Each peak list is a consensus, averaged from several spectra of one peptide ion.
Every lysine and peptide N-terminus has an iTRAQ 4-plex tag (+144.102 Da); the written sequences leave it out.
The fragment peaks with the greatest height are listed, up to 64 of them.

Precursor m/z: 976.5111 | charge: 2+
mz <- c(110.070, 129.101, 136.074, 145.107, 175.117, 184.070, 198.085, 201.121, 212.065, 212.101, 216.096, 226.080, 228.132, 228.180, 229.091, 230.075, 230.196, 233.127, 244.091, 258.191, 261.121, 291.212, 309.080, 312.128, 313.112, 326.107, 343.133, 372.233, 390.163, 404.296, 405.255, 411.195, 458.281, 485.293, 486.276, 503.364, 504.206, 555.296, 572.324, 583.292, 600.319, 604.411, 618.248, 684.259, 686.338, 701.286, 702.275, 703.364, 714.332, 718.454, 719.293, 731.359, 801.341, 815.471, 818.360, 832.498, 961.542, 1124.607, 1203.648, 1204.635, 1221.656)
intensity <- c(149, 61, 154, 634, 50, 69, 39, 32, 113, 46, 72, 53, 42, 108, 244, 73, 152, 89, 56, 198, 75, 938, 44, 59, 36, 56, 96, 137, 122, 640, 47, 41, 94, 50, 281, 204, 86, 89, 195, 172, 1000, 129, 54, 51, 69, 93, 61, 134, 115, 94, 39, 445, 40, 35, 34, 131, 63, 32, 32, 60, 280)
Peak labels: [(291.212, "y1 +K"), (404.296, "y2 +L"), (503.364, "y3 +V"), (604.411, "y4 +T"), (718.454, "y5 +N"), (832.498, "y6 +N"), (961.542, "y7 +E"), (1124.607, "y8 +Y"), (1221.656, "y9 +P"), (258.191, "b1 +I"), (372.233, "b2 +N"), (486.276, "b3 +N"), (600.319, "b4 +N"), (731.359, "b5 +M"), (815.471, "y6-NH3"), (1203.648, "y9-H2O"), (1204.635, "y9-NH3"), (583.292, "b4-NH3"), (714.332, "b5-NH3"), (230.196, "a1"), (458.281, "a3"), (572.324, "a4"), (703.364, "a5"), (198.085, "internal NT-H2O"), (201.121, "internal TV"), (216.096, "internal NT"), (226.080, "internal EN-H2O"), (229.091, "internal NN"), (233.127, "internal PY-CO"), (244.091, "internal EN"), (261.121, "internal PY"), (343.133, "internal NNN"), (390.163, "internal PYE"), (504.206, "internal PYEN"), (618.248, "internal PYENN"), (719.293, "internal PYENNT"), (136.074, "Y immonium"), (145.107, "intact tag")]
Likeliest peptide: INNNMPYENNTVLK
ID confidence: 0.99
Calculated monoisotopic mass: 1951.0077 Da | Intensity explained: 83%

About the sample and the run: This one is from Plasmodium falciparum. The peptide ions were fragmented by HCD.